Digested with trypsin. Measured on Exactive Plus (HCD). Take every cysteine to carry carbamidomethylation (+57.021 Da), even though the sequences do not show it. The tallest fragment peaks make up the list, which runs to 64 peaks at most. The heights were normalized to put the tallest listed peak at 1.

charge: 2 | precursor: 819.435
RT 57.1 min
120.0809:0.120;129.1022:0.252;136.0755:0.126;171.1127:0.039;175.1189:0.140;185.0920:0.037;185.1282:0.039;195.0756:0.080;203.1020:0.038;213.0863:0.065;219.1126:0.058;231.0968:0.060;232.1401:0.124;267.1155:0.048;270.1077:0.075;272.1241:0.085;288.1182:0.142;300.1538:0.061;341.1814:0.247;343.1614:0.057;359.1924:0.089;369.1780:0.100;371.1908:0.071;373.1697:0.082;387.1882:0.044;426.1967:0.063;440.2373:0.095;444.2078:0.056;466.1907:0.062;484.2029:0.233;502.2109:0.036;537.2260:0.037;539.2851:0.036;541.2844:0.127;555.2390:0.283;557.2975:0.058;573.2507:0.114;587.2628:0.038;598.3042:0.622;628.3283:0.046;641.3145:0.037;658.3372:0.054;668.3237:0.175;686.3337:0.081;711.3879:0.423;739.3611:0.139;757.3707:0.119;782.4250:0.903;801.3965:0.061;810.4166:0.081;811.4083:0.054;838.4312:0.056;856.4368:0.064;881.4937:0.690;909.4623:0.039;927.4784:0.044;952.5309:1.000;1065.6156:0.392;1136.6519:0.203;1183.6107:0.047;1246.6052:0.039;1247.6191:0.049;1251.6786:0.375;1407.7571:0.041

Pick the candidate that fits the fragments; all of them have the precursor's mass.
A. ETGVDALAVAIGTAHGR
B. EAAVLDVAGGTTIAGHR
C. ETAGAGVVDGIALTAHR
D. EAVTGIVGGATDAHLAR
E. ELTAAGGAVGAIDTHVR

Option A. Matching the b and y ions to the spectrum gives 22 for A, 4 for B, 3 for C, 2 for D and 1 for E.

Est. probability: 0.99
What each peak is: {"y1": 175.1189, "y2": 232.1401, "y4": 440.2373, "y5": 541.2844, "y6": 598.3042, "y7": 711.3879, "y8": 782.4250, "y9": 881.4937, "y10": 952.5309, "y11": 1065.6156, "y12": 1136.6519, "y13": 1251.6786, "y15": 1407.7571, "b2": 231.0968, "b3": 288.1182, "b4": 387.1882, "b5": 502.2109, "b6": 573.2507, "b7": 686.3337, "b8": 757.3707, "b9": 856.4368, "b10": 927.4784, "b2-18": 213.0863, "b3-18": 270.1077, "b4-18": 369.1780, "b5-18": 484.2029, "b6-18": 555.2390, "b7-18": 668.3237, "b8-18": 739.3611, "b9-18": 838.4312, "b10-18": 909.4623, "a2": 203.1020, "a4": 359.1924, "a7": 658.3372, "int(AV)": 171.1127, "int(AL)": 185.1282, "int(GVD)": 272.1241, "int(DAL)": 300.1538, "int(GVDA)": 343.1614, "int(DALA)": 371.1908, "int(TGVD)": 373.1697}